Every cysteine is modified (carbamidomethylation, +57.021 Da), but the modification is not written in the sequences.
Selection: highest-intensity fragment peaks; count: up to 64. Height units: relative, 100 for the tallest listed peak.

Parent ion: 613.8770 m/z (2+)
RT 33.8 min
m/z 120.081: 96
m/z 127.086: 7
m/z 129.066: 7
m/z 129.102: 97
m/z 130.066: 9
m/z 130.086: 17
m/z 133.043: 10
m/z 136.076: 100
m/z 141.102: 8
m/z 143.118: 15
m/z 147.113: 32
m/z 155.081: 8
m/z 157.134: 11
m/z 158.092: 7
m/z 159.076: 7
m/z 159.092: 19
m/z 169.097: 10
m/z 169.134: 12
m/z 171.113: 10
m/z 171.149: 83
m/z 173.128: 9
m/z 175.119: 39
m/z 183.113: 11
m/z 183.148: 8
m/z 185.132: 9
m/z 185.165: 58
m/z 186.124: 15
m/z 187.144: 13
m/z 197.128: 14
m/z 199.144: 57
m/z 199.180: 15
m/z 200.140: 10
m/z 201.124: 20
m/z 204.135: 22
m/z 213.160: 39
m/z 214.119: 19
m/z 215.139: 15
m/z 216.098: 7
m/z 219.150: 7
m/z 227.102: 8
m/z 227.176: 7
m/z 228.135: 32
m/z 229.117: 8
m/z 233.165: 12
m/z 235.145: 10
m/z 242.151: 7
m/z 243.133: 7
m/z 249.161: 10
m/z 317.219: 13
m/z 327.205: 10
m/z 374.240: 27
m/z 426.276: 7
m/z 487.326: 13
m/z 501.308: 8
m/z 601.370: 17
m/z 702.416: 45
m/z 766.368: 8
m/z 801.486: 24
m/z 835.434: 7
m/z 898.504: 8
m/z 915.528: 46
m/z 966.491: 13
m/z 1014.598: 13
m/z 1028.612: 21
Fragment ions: [(129.102, "y1-H2O"), (130.086, "y1-NH3"), (147.113, "y1"), (185.165, "a2"), (186.124, "y2-H2O"), (204.135, "y2"), (213.160, "b2"), (228.135, "int GLG"), (317.219, "y3"), (374.240, "y4"), (426.276, "b4"), (487.326, "y5"), (601.370, "y6"), (702.416, "y7"), (801.486, "y8"), (898.504, "y9-NH3"), (915.528, "y9"), (1014.598, "y10")]
Assignment: LVVNVTNLGLGK (99%)
Mass error: +0.0 ppm; Explained intensity: 39%; Cleavages seen: 10 of 11; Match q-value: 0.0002

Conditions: Proteins were digested with trypsin. Run on Q Exactive HF, fragmented with HCD.